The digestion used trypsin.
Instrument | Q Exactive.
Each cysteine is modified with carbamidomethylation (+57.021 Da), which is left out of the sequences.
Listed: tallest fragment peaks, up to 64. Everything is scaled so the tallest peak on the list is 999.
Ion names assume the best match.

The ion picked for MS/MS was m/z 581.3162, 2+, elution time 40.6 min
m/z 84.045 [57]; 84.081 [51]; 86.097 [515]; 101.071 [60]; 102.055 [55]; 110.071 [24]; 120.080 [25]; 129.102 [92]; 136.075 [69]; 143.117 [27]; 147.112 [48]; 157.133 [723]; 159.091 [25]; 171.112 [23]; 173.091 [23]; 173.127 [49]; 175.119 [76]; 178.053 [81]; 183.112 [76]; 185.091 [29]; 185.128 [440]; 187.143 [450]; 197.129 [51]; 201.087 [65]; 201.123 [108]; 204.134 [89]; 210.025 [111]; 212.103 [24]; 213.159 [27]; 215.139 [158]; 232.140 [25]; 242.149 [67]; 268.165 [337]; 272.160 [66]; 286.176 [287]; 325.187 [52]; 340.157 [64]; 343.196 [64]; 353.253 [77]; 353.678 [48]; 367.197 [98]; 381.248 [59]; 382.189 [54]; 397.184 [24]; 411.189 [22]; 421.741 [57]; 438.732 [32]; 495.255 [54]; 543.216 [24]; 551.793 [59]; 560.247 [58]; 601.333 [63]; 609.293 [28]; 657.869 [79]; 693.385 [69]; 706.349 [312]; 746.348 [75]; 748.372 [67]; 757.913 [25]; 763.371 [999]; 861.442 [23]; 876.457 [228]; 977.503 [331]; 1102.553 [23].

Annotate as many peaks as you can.
147.11 [y1], 204.13 [y2], 367.20 [y3], 495.26 [y4], 609.29 [y5], 706.35 [y6], 353.68 [y6^2], 763.37 [y7], 382.19 [y7^2], 876.46 [y8], 438.73 [y8^2], 977.50 [y9], 185.13 [b2], 286.18 [b3], 129.10 [y1-H2O], 746.35 [y7-NH3], 268.17 [b3-H2O], 381.25 [b4-H2O], 157.13 [a2], 143.12 [int. LG-CO], 171.11 [int. LG], 187.14 [int. IT-CO], 197.13 [int. IT-H2O], 212.10 [int. PN], 215.14 [int. IT], 272.16 [int. TLG], 397.18 [int. GPNQ], 560.25 [int. PNQYG], 84.05 [imm(Q-NH3)], 84.08 [imm(K-NH3)], 86.10 [imm(L/I)], 101.07 [imm(Q)], 136.08 [imm(Y)]

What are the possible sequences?
AITLGPNQYGK
Match confidence: 99%
Other possibilities: none